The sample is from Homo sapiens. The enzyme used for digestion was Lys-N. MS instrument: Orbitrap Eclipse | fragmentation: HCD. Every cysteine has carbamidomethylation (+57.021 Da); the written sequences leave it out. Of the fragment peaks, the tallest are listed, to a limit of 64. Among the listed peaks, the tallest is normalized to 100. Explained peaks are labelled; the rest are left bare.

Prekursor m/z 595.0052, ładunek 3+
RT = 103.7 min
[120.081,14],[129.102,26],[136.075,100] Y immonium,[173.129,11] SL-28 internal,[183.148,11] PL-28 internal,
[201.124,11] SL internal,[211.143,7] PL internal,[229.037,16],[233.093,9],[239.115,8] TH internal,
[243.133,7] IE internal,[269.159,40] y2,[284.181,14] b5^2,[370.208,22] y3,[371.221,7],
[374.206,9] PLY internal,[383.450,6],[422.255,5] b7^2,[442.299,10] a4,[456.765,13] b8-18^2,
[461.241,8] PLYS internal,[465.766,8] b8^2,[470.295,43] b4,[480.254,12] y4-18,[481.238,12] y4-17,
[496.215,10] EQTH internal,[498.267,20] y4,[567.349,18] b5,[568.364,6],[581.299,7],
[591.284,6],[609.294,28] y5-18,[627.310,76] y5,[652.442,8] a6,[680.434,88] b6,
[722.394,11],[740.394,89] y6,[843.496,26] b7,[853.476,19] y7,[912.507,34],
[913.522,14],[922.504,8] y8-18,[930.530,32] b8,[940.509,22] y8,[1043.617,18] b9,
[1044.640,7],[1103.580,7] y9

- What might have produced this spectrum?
  1. KIEVPLYSLLEQTHL 0.99

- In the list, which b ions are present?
  b4, b5, b6, b7, b8 and b9.

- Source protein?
  Heat shock protein 105 kDa (HSPH1, Q92598), residues 316 to 330.

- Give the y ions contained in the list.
  y2, y3, y4, y5, y6, y7, y8 and y9.

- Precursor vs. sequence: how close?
  theoretical_mz=595.0049; error=+0.6 ppm.